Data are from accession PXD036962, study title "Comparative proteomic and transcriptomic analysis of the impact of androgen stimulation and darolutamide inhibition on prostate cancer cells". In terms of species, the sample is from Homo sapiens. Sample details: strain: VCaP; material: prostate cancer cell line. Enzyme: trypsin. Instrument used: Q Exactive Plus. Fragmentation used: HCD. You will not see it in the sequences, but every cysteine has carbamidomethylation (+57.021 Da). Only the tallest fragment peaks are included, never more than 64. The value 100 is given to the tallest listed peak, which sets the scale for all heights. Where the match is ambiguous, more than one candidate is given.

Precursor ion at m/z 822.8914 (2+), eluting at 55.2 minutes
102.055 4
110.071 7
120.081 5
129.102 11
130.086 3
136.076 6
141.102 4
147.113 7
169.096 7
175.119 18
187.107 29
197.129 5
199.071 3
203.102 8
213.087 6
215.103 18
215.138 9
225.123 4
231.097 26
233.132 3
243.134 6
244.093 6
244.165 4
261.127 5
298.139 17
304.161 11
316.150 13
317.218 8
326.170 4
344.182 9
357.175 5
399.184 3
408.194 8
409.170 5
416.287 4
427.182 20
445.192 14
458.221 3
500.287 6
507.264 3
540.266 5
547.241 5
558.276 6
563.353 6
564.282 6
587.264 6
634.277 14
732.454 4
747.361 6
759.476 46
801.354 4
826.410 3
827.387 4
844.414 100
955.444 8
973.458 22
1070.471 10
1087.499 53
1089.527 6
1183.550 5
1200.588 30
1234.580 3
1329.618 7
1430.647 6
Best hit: N[Deamidated]VTELNEPLSNEER - 0.99
PTMs: deamidation on N1
Molecular formula: C67H109N19O29
Mass error: +2.7 ppm
Explained intensity: 73%
Bonds covered: 11 of 13
Assigned peaks: 844.41 is y_7, 1087.50 is y_9, 1200.59 is y_10, 187.11 is a_2, 231.10 is internal TE, 973.46 is y_8, 427.18 is b_4-H2O, 215.10 is b_2, 175.12 is y_1, 298.14 is b_3-H2O, 445.19 is b_4, 634.28 is y_5, 316.15 is b_3, 304.16 is y_2, 1070.47 is y_9-NH3, 215.14 is internal EL-CO, 344.18 is internal TEL, 203.10 is internal TE-CO, 955.44 is y_8-H2O, 1329.62 is y_11, 747.36 is y_6, 558.28 is b_5, 213.09 is internal TE-H2O, 244.09 is internal NE, 243.13 is internal EL, 540.27 is b_5-H2O, 1183.55 is y_10-NH3, 357.18 is internal ELN, 547.24 is y_4, 827.39 is y_7-NH3, 102.06 is immonium E, 326.17 is internal TEL-H2O, 801.35 is b_7, 225.12 is internal EL-H2O, 458.22 is internal TELN, 826.41 is y_7-H2O